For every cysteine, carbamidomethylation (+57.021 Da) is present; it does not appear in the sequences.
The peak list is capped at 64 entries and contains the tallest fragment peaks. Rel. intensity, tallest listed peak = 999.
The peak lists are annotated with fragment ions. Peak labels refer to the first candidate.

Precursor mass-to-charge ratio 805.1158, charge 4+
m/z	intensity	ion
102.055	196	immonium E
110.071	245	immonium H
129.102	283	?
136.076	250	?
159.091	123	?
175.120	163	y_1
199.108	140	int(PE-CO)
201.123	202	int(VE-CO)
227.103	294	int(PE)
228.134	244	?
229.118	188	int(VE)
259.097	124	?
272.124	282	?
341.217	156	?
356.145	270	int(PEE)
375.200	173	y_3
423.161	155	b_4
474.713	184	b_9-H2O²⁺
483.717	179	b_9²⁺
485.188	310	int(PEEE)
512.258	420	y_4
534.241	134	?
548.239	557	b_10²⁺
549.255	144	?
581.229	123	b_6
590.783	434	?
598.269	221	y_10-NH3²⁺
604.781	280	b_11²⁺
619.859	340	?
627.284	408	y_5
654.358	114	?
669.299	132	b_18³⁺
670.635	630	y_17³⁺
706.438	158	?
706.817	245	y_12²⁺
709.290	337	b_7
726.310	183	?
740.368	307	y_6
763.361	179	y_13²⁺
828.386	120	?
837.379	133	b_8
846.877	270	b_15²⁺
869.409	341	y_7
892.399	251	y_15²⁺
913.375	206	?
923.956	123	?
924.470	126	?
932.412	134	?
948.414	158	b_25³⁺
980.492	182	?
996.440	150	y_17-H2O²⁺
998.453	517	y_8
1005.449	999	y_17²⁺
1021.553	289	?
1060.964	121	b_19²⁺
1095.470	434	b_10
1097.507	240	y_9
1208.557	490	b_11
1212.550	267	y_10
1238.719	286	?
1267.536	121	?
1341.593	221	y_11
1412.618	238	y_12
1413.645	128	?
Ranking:
1. (fo)-EAGHGTQKEEIPEEELAEDVEEIDHAER (fairly high)
Monoisotopic mass: 3216.4331 Da | Intensity explained: 71% | Backbone bonds with an ion: 20 of 27 | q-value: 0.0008 | Protein: Plasma membrane calcium-transporting ATPase 1 (Atp2b1, G5E829) | Protein positions: 1071-1098 | Order taken from the database: E1-H4, G5-T6, P12-E13, A26-E27

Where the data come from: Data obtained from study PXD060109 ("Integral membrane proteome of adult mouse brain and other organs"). In terms of species, the sample is from Mus musculus. Recorded for this sample: genotype: wild type; material: forebrain; extract: integral membrane fraction (carbonate-extracted); time: adult. The proteins were cleaved with trypsin.